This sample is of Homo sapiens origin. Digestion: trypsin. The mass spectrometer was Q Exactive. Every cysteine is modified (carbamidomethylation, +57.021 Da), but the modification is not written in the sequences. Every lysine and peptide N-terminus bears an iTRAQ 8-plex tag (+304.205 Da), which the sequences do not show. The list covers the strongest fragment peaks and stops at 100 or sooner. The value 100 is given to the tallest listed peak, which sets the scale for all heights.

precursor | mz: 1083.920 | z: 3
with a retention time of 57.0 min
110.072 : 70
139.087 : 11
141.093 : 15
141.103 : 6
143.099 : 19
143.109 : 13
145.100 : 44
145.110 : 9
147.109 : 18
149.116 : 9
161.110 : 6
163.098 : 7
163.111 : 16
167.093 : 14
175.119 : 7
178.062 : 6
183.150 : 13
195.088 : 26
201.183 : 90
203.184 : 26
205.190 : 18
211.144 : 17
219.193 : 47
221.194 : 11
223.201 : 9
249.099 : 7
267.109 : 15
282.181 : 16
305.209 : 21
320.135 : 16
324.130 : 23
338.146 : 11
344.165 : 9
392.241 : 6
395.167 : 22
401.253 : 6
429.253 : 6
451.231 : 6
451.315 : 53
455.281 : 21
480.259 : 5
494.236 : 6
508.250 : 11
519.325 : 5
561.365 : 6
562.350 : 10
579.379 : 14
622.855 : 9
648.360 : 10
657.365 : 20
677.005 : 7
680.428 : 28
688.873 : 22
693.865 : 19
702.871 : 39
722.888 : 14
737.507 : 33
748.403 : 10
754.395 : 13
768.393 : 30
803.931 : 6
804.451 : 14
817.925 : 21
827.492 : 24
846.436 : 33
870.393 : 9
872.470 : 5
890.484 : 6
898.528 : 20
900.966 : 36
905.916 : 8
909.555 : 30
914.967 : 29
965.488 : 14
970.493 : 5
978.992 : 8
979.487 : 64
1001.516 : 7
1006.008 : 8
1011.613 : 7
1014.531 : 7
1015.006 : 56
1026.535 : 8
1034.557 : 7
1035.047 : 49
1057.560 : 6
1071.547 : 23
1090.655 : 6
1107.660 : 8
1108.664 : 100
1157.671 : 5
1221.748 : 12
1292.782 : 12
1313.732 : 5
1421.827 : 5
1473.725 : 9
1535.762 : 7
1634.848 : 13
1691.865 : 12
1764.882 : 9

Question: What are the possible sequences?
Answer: KGDTFSCMVGHEALPLAFTQK - almost certain, 99%

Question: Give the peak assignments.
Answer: imm. H (110.072) | GH-28 internal (167.093) | LP-28 internal (183.150) | GH internal (195.088) | LP internal (211.144) | HE-18 internal (249.099) | HE internal (267.109) | ALP internal (282.181) | cleaved tag (305.209) | HEA-18 internal (320.135) | GHE internal (324.130) | HEA internal (338.146) | GHEA internal (395.167) | HEAL internal (451.231) | y1 (451.315) | b3^2+ (455.281) | y2-18 (561.365) | y2-17 (562.350) | y2 (579.379) | b6^2+ (622.855) | y3 (680.428) | b7-18^2+ (693.865) | b7^2+ (702.871) | b1 (737.507) | b8^2+ (768.393) | b9^2+ (817.925) | y4 (827.492) | b10^2+ (846.436) | y5 (898.528) | b3 (909.555) | b11^2+ (914.967) | b12^2+ (979.487) | b13-18^2+ (1006.008) | y6 (1011.613) | b13^2+ (1015.006) | b14^2+ (1071.547) | y7-18 (1090.655) | y7 (1108.664) | b5 (1157.671) | y8 (1221.748) | y9 (1292.782) | y10 (1421.827) | b8 (1535.762) | b9 (1634.848) | b10 (1691.865)

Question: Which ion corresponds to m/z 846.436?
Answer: The peak at m/z 846.436 is the ion b10^2+, which here means the first 10 residues (KGDTFSCMVG), charge 2+.